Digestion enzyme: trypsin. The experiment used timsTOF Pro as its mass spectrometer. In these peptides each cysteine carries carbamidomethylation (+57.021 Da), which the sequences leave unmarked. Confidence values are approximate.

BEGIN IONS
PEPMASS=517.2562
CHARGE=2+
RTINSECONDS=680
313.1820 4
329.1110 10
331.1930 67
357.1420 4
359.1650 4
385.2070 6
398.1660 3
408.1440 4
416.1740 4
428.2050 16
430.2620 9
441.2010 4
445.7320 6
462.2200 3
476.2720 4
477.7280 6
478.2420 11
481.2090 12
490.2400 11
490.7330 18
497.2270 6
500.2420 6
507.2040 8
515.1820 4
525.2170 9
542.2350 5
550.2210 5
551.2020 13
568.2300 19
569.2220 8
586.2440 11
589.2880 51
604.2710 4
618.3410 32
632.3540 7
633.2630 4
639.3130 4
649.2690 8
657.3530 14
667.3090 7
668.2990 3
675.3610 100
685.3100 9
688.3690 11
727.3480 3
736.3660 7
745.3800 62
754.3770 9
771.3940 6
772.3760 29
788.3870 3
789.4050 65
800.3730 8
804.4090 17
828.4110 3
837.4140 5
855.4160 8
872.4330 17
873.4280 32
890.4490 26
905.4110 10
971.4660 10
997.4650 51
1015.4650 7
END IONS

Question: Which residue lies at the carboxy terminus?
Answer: Lysine, written K.

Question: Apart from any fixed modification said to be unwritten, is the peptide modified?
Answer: Yes. What should be reported: acetylation on the N-terminus.

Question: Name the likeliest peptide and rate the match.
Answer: [Acetyl]-TTNGTSVPSK
Estimated probability: 99%
Not ruled out: none close

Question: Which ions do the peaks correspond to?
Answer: 675.3610 = y7 | 331.1930 = y3 | 789.4050 = y8 | 618.3410 = y6 | 873.4280 = y9-NH3 | 772.3760 = y8-NH3 | 890.4490 = y9 | 872.4330 = y9-H2O | 657.3530 = y7-H2O | 586.2440 = b6-H2O | 685.3100 = b7-H2O | 430.2620 = y4 | 800.3730 = b8 | 385.2070 = int. TSVP | 771.3940 = y8-H2O | 445.7320 = y9++ | 313.1820 = y3-H2O | 416.1740 = b4 | 398.1660 = b4-H2O

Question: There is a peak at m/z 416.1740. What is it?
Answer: At m/z 416.1740: b4, corresponding to the first 4 residues (TTNG), charge 1+.